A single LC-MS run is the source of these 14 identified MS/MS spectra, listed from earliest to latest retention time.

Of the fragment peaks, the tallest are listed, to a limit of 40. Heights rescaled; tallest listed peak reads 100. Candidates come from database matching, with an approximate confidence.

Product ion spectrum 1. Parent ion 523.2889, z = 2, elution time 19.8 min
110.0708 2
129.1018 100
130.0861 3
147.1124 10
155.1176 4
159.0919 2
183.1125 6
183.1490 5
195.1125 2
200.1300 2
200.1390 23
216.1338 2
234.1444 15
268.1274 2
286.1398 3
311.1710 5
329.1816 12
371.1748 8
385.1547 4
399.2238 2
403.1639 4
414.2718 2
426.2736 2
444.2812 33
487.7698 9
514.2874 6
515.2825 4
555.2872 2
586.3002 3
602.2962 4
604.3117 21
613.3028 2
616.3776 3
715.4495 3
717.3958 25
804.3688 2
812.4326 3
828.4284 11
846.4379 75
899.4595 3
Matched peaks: 129.10 -> y1-H2O, 130.09 -> y1-NH3, 147.11 -> y1, 183.11 -> b2-NH3, 200.14 -> b2, 216.13 -> y2-H2O, 234.14 -> y2, 311.17 -> b3-H2O, 329.18 -> b3, 371.17 -> internal IC(+57.02)P, 385.15 -> internal EIC(+57.02)-H2O, 403.16 -> internal EIC(+57.02), 426.27 -> y4-H2O, 444.28 -> y4, 487.77 -> y8^2+, 514.29 -> precursor-H2O^2+, 586.30 -> y5-H2O, 602.30 -> b5, 604.31 -> y5, 717.40 -> y6, 812.43 -> b7, 828.43 -> y7-H2O, 846.44 -> y7, 899.46 -> b8
Ranked matches:
  AKEIC(+57.02)PISK, high

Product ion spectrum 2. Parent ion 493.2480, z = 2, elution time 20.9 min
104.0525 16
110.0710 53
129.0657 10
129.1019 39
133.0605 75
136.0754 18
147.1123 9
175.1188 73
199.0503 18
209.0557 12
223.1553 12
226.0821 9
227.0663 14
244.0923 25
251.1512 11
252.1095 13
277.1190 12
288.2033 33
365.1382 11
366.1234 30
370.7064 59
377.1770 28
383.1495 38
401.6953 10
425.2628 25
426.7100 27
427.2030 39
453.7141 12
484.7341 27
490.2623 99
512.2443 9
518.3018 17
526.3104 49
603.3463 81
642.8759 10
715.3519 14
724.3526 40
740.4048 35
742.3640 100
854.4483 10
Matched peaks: 104.05 -> M immonium, 110.07 -> H immonium, 175.12 -> y1, 223.16 -> internal HI-CO, 251.15 -> internal HI, 252.11 -> internal NH, 365.14 -> b3-H2O, 366.12 -> b3-NH3, 370.71 -> y6^2+, 377.18 -> y3, 383.15 -> b3, 484.73 -> precursor-NH3^2+, 490.26 -> y4, 603.35 -> y5, 740.40 -> y6, 854.45 -> y7
Ranked matches:
  MNHILSDR, high
From protein: Aminotransferase (Fjoh_1747, A5FJ40)

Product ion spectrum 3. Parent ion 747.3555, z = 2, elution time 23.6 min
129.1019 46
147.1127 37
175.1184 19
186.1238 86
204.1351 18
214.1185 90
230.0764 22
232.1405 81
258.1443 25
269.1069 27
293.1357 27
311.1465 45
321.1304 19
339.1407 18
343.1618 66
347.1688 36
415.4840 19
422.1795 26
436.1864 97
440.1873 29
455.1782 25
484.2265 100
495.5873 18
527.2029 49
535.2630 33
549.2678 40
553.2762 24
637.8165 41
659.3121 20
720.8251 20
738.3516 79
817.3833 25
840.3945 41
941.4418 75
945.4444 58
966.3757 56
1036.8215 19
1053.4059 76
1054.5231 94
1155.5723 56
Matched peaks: 129.10 -> y1-H2O, 147.11 -> y1, 258.14 -> y2-H2O, 311.15 -> a4, 321.13 -> b4-H2O, 339.14 -> b4, 422.18 -> b5-H2O, 436.19 -> y3, 440.19 -> b5, 535.26 -> b6-H2O, 549.27 -> y4, 553.28 -> b6, 637.82 -> y10-H2O^2+, 659.31 -> y5-H2O, 738.35 -> precursor-H2O^2+, 817.38 -> b8, 840.39 -> y6, 941.44 -> y7, 945.44 -> b9, 1054.52 -> y8, 1155.57 -> y9
Ranked matches:
  GGSHTLTYQIC(+57.02)EK, high
From protein: Conserved repeat domain protein (Fjoh_3952, A5FCV7)

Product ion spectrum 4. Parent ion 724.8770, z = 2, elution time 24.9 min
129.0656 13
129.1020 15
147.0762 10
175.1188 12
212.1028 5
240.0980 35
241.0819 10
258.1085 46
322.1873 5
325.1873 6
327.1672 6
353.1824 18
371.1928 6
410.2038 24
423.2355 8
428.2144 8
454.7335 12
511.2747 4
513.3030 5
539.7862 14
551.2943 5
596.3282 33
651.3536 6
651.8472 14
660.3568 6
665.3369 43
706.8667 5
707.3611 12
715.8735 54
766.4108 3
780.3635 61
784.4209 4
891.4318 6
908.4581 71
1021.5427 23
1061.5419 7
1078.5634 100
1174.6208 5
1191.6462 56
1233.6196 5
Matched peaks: 175.12 -> y1, 240.10 -> b2-H2O, 241.08 -> b2-NH3, 258.11 -> b2, 322.19 -> y2, 353.18 -> b3-H2O, 371.19 -> b3, 410.20 -> b4-H2O, 423.24 -> y3, 428.21 -> b4, 454.73 -> y7^2+, 511.27 -> y8^2+, 539.79 -> y9^2+, 551.29 -> y4, 596.33 -> y10^2+, 651.35 -> y11-H2O^2+, 651.85 -> y11-NH3^2+, 660.36 -> y11^2+, 665.34 -> y5, 715.87 -> precursor-H2O^2+, 766.41 -> b7-H2O, 780.36 -> y6, 784.42 -> b7, 891.43 -> y7-NH3, 908.46 -> y7, 1021.54 -> y8, 1061.54 -> y9-NH3, 1078.56 -> y9, 1174.62 -> y10-NH3, 1191.65 -> y10
Ranked matches:
  EQLGLKDNQTFR, high
From protein: Peptidase family M4, thermolysin (Fjoh_0886, A5FLJ5)

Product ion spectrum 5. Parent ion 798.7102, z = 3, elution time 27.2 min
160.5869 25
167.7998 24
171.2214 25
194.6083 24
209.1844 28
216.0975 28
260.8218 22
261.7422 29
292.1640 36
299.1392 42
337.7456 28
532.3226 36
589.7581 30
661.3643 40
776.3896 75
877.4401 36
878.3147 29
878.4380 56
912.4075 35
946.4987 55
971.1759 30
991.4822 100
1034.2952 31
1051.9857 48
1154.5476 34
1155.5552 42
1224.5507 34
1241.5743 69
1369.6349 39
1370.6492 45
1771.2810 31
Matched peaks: 216.10 -> internal QS, 292.16 -> b2, 532.32 -> y5, 661.36 -> y6, 776.39 -> y7, 877.44 -> y8, 912.41 -> b7, 991.48 -> y9, 1051.99 -> y18^2+, 1154.55 -> y10, 1155.56 -> y10 isotope, 1224.55 -> y11-NH3, 1241.57 -> y11, 1369.63 -> y12, 1370.65 -> y12 isotope
Ranked matches:
  YKSFEEQIQSYNTDEATGRK, high
From protein: Uncharacterized protein (Fjoh_2059, A5FI83)

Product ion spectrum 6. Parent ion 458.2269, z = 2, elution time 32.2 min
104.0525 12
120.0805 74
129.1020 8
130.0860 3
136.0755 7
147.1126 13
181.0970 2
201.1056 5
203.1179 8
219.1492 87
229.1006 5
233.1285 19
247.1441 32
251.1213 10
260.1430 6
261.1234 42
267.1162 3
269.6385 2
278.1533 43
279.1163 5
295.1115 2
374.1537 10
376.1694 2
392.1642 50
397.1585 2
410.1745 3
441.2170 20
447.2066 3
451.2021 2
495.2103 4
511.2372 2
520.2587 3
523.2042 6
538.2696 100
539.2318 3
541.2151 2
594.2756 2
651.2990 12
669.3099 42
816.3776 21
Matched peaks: 104.05 -> M immonium, 120.08 -> F immonium, 129.10 -> y1-H2O, 130.09 -> y1-NH3, 136.08 -> Y immonium, 147.11 -> y1, 201.11 -> internal MP-CO, 219.15 -> a2, 229.10 -> internal MP, 247.14 -> b2, 251.12 -> internal FM-CO, 260.14 -> y2-H2O, 261.12 -> y2-NH3, 267.12 -> internal YM-CO, 269.64 -> y4^2+, 278.15 -> y2, 279.12 -> internal FM, 295.11 -> internal YM, 376.17 -> internal FMP, 392.16 -> internal MPY, 441.22 -> y3, 520.26 -> y4-H2O, 523.20 -> internal MPYM, 538.27 -> y4, 539.23 -> internal FMPY, 669.31 -> y5, 816.38 -> y6
Ranked matches:
  VFMPYMK, high
From protein: Hypothetical lipoprotein (Fjoh_4268, A5FBZ6)

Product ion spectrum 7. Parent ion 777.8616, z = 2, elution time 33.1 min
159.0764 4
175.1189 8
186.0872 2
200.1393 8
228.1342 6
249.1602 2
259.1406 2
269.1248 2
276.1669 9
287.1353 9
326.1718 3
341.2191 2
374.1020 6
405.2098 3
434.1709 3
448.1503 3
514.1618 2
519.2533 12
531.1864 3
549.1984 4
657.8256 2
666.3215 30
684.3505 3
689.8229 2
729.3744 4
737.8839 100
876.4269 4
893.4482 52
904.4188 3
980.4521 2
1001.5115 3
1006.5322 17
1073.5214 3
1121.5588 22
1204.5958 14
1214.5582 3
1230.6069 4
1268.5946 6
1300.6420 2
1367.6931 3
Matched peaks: 159.08 -> b2, 175.12 -> y1, 186.09 -> internal GQ, 200.14 -> internal IN-CO, 228.13 -> internal IN, 259.14 -> a3, 269.12 -> b3-H2O, 276.17 -> y2, 287.14 -> b3, 341.22 -> internal INI, 405.21 -> y3, 434.17 -> b4, 448.15 -> internal GQM(+15.99)D, 519.25 -> y4, 531.19 -> b5-H2O, 549.20 -> b5, 666.32 -> y5, 689.82 -> y11-H2O^2+, 876.43 -> y7-NH3, 893.45 -> y7, 1006.53 -> y8, 1121.56 -> y9, 1204.60 -> y10-CH4SO, 1268.59 -> y10
Ranked matches:
  TGQM(+15.99)DINIFNETR, high
From protein: Uncharacterized protein (Fjoh_0609, A5FMC3)

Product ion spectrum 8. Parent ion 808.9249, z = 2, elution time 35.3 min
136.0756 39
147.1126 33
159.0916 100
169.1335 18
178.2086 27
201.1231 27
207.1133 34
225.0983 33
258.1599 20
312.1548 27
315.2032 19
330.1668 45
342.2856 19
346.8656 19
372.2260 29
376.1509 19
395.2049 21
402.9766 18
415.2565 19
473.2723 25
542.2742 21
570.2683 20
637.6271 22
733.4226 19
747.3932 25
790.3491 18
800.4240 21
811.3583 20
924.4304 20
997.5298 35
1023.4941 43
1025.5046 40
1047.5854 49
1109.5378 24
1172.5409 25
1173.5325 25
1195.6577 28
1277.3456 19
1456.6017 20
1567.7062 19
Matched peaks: 147.11 -> y1, 201.12 -> y2-NH3, 315.20 -> y3, 372.23 -> y4, 473.27 -> y5, 542.27 -> a5, 570.27 -> b5, 733.42 -> y7, 1047.59 -> y10
Ranked matches:
  LGDHFTNVFLTGPAK, fairly high
From protein: Diaminopimelate epimerase (dapF, A5FP09)

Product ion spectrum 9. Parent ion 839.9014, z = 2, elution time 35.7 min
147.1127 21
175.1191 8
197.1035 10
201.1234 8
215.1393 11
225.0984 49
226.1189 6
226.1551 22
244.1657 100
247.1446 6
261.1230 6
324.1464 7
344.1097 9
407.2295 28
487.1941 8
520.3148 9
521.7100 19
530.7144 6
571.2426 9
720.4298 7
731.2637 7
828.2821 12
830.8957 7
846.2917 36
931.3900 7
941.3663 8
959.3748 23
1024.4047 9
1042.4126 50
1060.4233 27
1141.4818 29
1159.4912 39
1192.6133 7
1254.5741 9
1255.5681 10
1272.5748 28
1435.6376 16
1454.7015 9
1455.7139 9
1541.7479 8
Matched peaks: 147.11 -> y1, 197.10 -> a2, 201.12 -> internal TV, 215.14 -> internal IT, 225.10 -> b2, 226.16 -> y2-H2O, 244.17 -> y2, 261.12 -> internal YP, 407.23 -> y3, 487.19 -> b4, 520.31 -> y4, 521.71 -> b9-H2O^2+, 530.71 -> b9^2+, 571.24 -> b10-H2O^2+, 720.43 -> y6, 731.26 -> b6, 828.28 -> b7-H2O, 830.90 -> precursor-H2O^2+, 846.29 -> b7, 941.37 -> b8-H2O, 959.37 -> b8, 1042.41 -> b9-H2O, 1060.42 -> b9, 1141.48 -> b10-H2O, 1159.49 -> b10, 1192.61 -> y10, 1254.57 -> b11-H2O, 1255.57 -> b11-H2O isotope, 1272.57 -> b11, 1435.64 -> b12, 1454.70 -> y12, 1455.71 -> y12 isotope, 1541.75 -> y13
Ranked matches:
  HSFDEDDITVLYPK, high
From protein: Glyoxalase/bleomycin resistance protein/dioxygenase (Fjoh_2836, A5FG11)

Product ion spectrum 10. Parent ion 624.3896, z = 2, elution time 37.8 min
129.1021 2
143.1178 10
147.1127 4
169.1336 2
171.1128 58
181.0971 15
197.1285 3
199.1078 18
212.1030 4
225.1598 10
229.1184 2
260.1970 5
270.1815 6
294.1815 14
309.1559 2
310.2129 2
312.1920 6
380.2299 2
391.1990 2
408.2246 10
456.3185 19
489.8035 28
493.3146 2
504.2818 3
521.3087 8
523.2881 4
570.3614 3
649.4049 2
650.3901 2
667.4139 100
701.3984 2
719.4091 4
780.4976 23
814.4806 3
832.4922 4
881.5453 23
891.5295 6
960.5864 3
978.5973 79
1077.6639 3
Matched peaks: 129.10 -> y1-H2O, 143.12 -> a2, 147.11 -> y1, 169.13 -> internal VP-CO, 171.11 -> b2, 181.10 -> internal PT-H2O, 197.13 -> internal VP, 199.11 -> internal PT, 212.10 -> internal PN, 260.20 -> y2, 270.18 -> b3, 294.18 -> internal PTI-H2O, 309.16 -> internal PNP, 310.21 -> internal PVL, 312.19 -> internal PTI, 408.22 -> internal PNPV, 456.32 -> y4, 489.80 -> y9^2+, 521.31 -> internal PNPVL, 523.29 -> internal PTIPN, 570.36 -> y5, 650.39 -> y6-NH3, 667.41 -> y6, 780.50 -> y7, 881.55 -> y8, 960.59 -> y9-H2O, 978.60 -> y9, 1077.66 -> y10
Ranked matches:
  VAVPTIPNPVLK, high
From protein: SprB (sprB, A1E5U5)

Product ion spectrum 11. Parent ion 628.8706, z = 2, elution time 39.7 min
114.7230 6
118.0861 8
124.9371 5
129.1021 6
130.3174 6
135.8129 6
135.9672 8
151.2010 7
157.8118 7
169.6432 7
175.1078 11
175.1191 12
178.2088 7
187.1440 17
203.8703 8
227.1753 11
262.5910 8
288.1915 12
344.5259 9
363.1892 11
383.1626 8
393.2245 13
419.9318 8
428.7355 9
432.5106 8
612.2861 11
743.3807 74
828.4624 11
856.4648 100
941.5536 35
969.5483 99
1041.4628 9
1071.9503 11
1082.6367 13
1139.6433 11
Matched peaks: 118.09 -> y1, 175.11 -> y2, 227.18 -> internal IL, 288.19 -> y3, 363.19 -> b7-H2O^2+, 428.74 -> b8^2+, 612.29 -> b6-H2O, 743.38 -> b7, 856.46 -> b8, 941.55 -> a9, 969.55 -> b9, 1082.64 -> b10, 1139.64 -> b11
Ranked matches:
  RGNTNSILLLGV, fairly high
From protein: Trimeric autotransporter adhesin (Fjoh_2050, A5FI90)

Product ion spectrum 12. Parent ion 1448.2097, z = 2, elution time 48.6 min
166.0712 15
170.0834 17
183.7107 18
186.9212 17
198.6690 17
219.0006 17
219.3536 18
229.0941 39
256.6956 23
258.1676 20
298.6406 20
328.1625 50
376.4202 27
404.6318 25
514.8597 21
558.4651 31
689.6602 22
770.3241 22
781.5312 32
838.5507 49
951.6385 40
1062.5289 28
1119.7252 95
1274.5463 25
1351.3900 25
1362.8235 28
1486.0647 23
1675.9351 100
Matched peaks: 229.09 -> b2, 328.16 -> b3, 781.53 -> y7, 838.55 -> y8, 951.64 -> y9, 1119.73 -> y11, 1362.82 -> y13, 1675.94 -> y16
Ranked matches:
  NNVYDQNNEEPSENEPALGPIVALLR, fairly high
From protein: Candidate beta-xylosidase/alpha-L-arabinofuranosidase Glycoside hydrolase family 43 (Fjoh_1998, A5FIE7)

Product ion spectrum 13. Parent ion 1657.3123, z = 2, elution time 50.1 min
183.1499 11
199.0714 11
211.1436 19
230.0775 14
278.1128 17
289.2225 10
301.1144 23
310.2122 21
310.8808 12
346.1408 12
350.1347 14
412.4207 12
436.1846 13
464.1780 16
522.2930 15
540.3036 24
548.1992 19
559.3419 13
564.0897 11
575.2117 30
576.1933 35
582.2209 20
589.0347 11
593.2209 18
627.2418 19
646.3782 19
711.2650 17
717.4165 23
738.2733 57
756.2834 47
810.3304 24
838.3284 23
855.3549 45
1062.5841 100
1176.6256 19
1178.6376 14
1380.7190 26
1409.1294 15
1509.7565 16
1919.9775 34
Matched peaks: 183.15 -> internal PI-CO, 211.14 -> internal PI, 230.08 -> internal DN, 278.11 -> internal NY, 301.11 -> internal ADN, 310.21 -> internal VPI, 346.14 -> b3-H2O, 350.13 -> internal YAD, 464.18 -> internal YADN, 540.30 -> internal PIVTE, 559.34 -> y5, 575.21 -> b5-H2O, 576.19 -> b5-NH3, 593.22 -> b5, 646.38 -> y6, 717.42 -> y7, 738.27 -> b6-H2O, 756.28 -> b6, 838.33 -> b7-NH3, 855.35 -> b7, 1062.58 -> y10, 1176.63 -> y11, 1380.72 -> y13, 1509.76 -> y14, 1919.98 -> y18
Ranked matches:
  EYADNYVPIVTEPVVDEGFNPTFASGELLK, fairly high
From protein: PKD domain-containing protein (Fjoh_0780, A5FLV8)

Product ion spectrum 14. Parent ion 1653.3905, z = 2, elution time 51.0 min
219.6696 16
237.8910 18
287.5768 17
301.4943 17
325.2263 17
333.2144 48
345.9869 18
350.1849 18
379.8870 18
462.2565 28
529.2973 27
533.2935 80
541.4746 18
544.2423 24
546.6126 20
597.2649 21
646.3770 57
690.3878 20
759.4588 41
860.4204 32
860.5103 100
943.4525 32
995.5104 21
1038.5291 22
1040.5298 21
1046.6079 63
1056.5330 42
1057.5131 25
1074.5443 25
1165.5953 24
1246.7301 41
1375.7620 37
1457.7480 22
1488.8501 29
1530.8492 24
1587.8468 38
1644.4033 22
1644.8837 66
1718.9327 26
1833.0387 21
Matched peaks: 333.21 -> y3, 462.26 -> y4, 533.29 -> y5, 544.24 -> b7-H2O, 646.38 -> y6, 759.46 -> y7, 860.42 -> b10, 860.51 -> y8, 943.45 -> b11-H2O, 1046.61 -> y10, 1056.53 -> b12-H2O, 1057.51 -> b12-NH3, 1074.54 -> b12, 1165.60 -> b24-NH3^2+, 1246.73 -> y12, 1375.76 -> y13, 1457.75 -> b16-NH3, 1488.85 -> y14, 1530.85 -> y30^2+, 1587.85 -> b17, 1644.40 -> precursor-H2O^2+, 1644.88 -> precursor-NH3^2+, 1718.93 -> y16
Ranked matches:
  SASGTGTANLTIANSKLTEIESLSVTLLAESVK, fairly high
From protein: Lipid/polyisoprenoid-binding YceI-like domain-containing protein (Fjoh_1780, A5FJ04)

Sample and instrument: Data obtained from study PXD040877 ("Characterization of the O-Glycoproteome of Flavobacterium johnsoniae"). The sample material stems from Flavobacterium johnsoniae UW101. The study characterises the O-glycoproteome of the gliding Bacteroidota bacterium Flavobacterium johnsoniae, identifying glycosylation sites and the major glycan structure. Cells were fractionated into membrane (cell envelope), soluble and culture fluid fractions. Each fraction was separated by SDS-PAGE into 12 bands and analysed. The sample: strain: UW101; extract: SDS-PAGE gel bands, trypsin digest. Digest: trypsin. The experiment used Orbitrap Fusion Lumos as its mass spectrometer.